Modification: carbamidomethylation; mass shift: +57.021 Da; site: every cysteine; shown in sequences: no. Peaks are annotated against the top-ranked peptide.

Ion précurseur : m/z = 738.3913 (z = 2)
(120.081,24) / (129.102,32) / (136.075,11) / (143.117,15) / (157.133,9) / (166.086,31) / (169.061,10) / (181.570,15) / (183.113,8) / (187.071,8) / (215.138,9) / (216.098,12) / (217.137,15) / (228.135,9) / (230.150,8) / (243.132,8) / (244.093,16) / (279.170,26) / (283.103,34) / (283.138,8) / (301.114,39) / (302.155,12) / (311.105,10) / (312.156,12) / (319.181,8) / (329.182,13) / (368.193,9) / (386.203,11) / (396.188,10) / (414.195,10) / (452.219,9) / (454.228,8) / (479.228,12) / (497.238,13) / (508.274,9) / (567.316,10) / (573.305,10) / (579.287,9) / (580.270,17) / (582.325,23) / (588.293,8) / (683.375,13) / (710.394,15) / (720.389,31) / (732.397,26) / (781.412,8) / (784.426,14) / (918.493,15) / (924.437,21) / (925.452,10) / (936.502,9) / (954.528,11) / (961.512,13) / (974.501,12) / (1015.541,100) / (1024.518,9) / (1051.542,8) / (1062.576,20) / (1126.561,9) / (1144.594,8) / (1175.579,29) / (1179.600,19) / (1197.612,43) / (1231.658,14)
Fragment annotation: y1 at 166.086, y2 at 279.170, y7 at 732.397, y10 at 1062.576, b2 at 187.071, b3 at 301.114, b4 at 414.195, b9 at 954.528, b11 at 1126.561, b12 at 1197.612, b2-H2O at 169.061, b3-H2O at 283.103, b4-H2O at 396.188, b5-H2O at 497.238, b9-H2O at 936.502, b10-H2O at 1051.542, b12-H2O at 1179.600, a4 at 386.203, internal N[Deamidated]GA at 244.093, internal NLT at 329.182, internal PIN[Deamidated]GA at 454.228, internal PIN[Deamidated]GAI at 567.316, imm. F at 120.081
Best candidate: EGNLTTKPIN[Deamidated]GAIF - high
Mods: deamidation on N10
Monoisotopic mass: 1474.7668 Da
Error: +0.9 ppm
Share of listed intensity explained: 40%
Backbone bonds with an ion: 8 of 13
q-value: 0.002
From protein: Pre-mRNA-processing-splicing factor 8 (PRPF8, Q6P2Q9)
Protein positions: 1795-1808
Protein's organism: Homo sapiens
Residues whose order the peaks leave open: E1-G2, T5-K7, P8-I9, N10-G11

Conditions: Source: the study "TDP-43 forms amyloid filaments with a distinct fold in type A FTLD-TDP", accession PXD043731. Organism of origin: Homo sapiens. Proteins were cut into peptides with chymotrypsin. Instrument: Orbitrap Eclipse; fragmentation: HCD.